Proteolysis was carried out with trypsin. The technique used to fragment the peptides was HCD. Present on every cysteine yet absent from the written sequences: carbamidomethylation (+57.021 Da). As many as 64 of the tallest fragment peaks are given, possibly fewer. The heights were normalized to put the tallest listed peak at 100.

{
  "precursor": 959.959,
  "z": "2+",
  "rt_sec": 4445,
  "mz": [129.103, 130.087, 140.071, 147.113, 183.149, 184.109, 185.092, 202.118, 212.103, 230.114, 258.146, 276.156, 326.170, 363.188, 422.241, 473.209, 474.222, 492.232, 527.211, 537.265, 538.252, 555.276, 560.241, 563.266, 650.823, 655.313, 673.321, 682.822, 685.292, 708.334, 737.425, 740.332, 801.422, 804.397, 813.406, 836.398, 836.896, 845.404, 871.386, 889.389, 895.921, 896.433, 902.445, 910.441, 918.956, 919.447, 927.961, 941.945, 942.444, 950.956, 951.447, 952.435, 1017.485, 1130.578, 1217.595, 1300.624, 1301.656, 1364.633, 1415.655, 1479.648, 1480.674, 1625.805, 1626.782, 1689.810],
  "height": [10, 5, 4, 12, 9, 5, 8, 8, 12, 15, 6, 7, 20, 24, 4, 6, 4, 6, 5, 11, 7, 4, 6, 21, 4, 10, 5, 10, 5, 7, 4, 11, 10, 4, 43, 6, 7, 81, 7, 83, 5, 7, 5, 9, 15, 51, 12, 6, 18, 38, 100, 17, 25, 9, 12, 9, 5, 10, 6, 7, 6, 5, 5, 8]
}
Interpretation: QTPIDM[Oxidation]SLKPNDAESEK
Confidence in the match: high
Formula: C79H131N21O32S
Calculated monoisotopic mass: 1917.8990 Da
Share of listed intensity explained: 76%
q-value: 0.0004
Precursor neutral mass: 1917.903 Da
Termini: one end was not made by the enzyme
Peaks accounted for: {"147.113": "y1", "276.156": "y2", "363.188": "y3", "492.232": "y4", "563.266": "y5", "889.389": "y8", "1017.485": "y9", "1130.578": "y10", "1217.595": "y11", "1364.633": "y12", "682.822": "y12++", "1479.648": "y13", "740.332": "y13++", "1689.810": "y15", "845.404": "y15++", "895.921": "y16++", "230.114": "b2", "555.276": "b5", "129.103": "y1-H2O", "130.087": "y1-NH3", "258.146": "y2-H2O", "474.222": "y4-H2O", "871.386": "y8-H2O", "650.823": "y12-CH4SO++", "708.334": "y13-CH4SO++", "1625.805": "y15-CH4SO", "813.406": "y15-CH4SO++", "836.398": "y15-H2O++", "836.896": "y15-NH3++", "212.103": "b2-H2O", "422.241": "b4-H2O", "537.265": "b5-H2O", "538.252": "b5-NH3", "685.292": "b6-NH3", "202.118": "a2", "927.961": "prec-CH4SO++", "950.956": "prec-H2O++", "951.447": "prec-NH3++", "326.170": "int. PID", "473.209": "int. PIDM[Oxidation]", "527.211": "int. PNDAE", "560.241": "int. PIDM[Oxidation]S", "673.321": "int. PIDM[Oxidation]SL"}